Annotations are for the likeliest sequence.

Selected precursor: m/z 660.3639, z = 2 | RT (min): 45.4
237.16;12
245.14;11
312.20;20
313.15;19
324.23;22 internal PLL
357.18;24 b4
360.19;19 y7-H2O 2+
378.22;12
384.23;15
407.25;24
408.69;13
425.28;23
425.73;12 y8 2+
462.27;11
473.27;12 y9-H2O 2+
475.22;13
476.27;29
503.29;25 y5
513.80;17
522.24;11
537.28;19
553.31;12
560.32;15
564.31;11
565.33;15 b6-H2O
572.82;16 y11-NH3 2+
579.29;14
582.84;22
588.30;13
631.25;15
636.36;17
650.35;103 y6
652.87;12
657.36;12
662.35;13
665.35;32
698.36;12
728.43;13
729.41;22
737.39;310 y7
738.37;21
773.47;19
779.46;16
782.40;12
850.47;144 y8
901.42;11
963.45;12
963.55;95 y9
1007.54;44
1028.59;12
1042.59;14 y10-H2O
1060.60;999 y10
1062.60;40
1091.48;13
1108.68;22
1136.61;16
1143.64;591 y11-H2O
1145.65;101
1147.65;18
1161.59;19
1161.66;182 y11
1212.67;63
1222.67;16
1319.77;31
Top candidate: ASTPLLSFGLADK
Confidence: almost certain
Other possibilities: -
Elemental formula: C60H98N14O19
Matched intensity: 73%
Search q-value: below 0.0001
Source protein: Uncharacterized membrane-anchored protein YjiN, DUF445 family (SAMN05444388_101142, A0A1M5FWI9)
Protein positions: 214-226
Organism: Flavobacterium johnsoniae

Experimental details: Sampled organism(s): Flavobacterium johnsoniae. Digestion enzyme: trypsin. Measurements were performed with timsTOF Pro as the instrument.